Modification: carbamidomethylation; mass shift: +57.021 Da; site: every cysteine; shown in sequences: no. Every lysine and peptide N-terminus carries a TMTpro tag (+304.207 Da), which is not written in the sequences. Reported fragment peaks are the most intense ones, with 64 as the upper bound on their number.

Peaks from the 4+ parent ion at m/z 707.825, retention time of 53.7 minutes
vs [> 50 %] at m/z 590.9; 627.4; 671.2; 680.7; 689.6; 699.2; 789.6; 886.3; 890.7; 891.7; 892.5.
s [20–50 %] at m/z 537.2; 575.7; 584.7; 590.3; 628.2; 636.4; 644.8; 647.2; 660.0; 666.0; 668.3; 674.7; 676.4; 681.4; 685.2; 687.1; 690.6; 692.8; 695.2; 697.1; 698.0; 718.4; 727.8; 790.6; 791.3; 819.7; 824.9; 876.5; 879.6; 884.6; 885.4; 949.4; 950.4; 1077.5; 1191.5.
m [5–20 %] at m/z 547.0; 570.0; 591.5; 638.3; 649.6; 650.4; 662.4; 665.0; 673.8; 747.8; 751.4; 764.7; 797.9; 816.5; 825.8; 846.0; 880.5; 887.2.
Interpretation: GKSPSDCCHNQCAAGCTGPR
Estimated confidence: 99%
Modified residues: only the fixed ones
Molecular formula: C99[13C]14H184N34[15N]4O38S4
Calculated monoisotopic mass: 2827.2868 Da
Backbone bonds with an ion: 10 of 19
Species: Homo sapiens
Precursor neutral mass: 2827.271 Da
Order taken from the database: G1-D6, C16-R20
Peak assignments:
- y5, 590.3
- y6, 647.2
- y7, 718.4
- y8, 789.6
- y9, 949.4
- y10, 1077.5
- y11, 1191.5
- y12^2, 665.0
- y14^2, 824.9
- b6^2, 590.9
- b7^2, 671.2
- b9^2, 819.7
- b10^2, 876.5
- y8 isotope, 790.6
- y9 isotope, 950.4

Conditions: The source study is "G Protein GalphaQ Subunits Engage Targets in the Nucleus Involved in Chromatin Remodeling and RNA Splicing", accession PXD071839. The analysed material came from Homo sapiens. Biotin labeling (500 µM, 1 h), streptavidin pulldown, on-bead trypsin digestion, TMT10plex labeling, high-pH reversed-phase fractionation into 8 fractions; nano-LC C18 on Orbitrap Fusion with multinotch SPS-MS3; Proteome Discoverer 2.4. The sample: strain: HEK293A; material: cells; extract: streptavidin pulldown of biotinylated proteins; multiplexed conditions: Galphaq(Q209L)-TurboID, Galphaq(wild type)-TurboID, TurboID-CaaX control. Proteins were digested with trypsin. Acquisition details: instrument Orbitrap Fusion, fragmentation CID. Expect fragment mass errors of up to 0.5 m/z.